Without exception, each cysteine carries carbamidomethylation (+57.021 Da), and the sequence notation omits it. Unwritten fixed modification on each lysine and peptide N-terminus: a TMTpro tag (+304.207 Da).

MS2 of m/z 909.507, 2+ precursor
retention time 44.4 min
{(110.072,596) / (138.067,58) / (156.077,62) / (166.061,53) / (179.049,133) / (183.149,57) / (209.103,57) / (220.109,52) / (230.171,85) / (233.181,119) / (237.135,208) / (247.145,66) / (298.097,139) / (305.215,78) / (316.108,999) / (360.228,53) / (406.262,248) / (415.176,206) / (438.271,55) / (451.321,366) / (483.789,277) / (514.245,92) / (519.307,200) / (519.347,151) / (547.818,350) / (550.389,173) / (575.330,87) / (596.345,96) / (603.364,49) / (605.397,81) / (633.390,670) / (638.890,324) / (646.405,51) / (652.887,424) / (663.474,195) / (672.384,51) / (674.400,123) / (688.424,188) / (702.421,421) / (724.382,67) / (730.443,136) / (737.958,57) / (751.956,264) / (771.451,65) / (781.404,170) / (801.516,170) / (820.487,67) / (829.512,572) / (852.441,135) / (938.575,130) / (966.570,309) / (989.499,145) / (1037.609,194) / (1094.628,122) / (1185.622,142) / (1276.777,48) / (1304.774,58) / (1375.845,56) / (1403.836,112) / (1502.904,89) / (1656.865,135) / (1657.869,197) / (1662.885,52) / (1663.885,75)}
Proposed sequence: TLNPVHAGPIVVHC, 0.99
Theoretical neutral mass: 1816.9943 Da
Matched intensity: 72%
Bonds covered: 13 of 13
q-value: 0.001
Protein: Receptor-type tyrosine-protein phosphatase epsilon (PTPRE, P23469)
Position in protein: 322-335
Specificity: one end was not made by the enzyme
Order not shown by the fragments: none
Ion assignments:
m/z 110.072: immonium H
m/z 179.049: y1
m/z 209.103: int HA
m/z 237.135: int VH
m/z 298.097: y2-H2O
m/z 305.215: whole tag
m/z 316.108: y2
m/z 406.262: b1
m/z 415.176: y3
m/z 514.245: y4
m/z 519.307: b7(2+)
m/z 519.347: b2
m/z 547.818: b8(2+)
m/z 596.345: b9(2+)
m/z 605.397: a3
m/z 633.390: b3
m/z 652.887: b10(2+)
m/z 702.421: b11(2+)
m/z 724.382: y6
m/z 730.443: b4
m/z 751.956: b12(2+)
m/z 781.404: y7
m/z 801.516: a5
m/z 820.487: b13(2+)
m/z 829.512: b5
m/z 852.441: y8
m/z 938.575: a6
m/z 966.570: b6
m/z 989.499: y9
m/z 1037.609: b7
m/z 1094.628: b8
m/z 1185.622: y11
m/z 1276.777: a10
m/z 1304.774: b10
m/z 1375.845: a11
m/z 1403.836: b11
m/z 1502.904: b12

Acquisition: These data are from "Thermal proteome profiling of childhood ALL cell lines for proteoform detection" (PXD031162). The specimen is from Homo sapiens. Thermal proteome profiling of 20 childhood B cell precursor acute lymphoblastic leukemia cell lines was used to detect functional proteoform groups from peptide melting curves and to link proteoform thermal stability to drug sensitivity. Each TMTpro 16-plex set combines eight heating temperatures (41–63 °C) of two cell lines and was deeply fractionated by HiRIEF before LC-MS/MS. Conditions of this sample: material: cells; health: childhood B cell precursor acute lymphoblastic leukemia; extract: soluble protein after heat treatment; fraction: 55. The peptides come from proteins digested with trypsin. For these measurements the instrument was Q Exactive HF and fragmentation was done by HCD.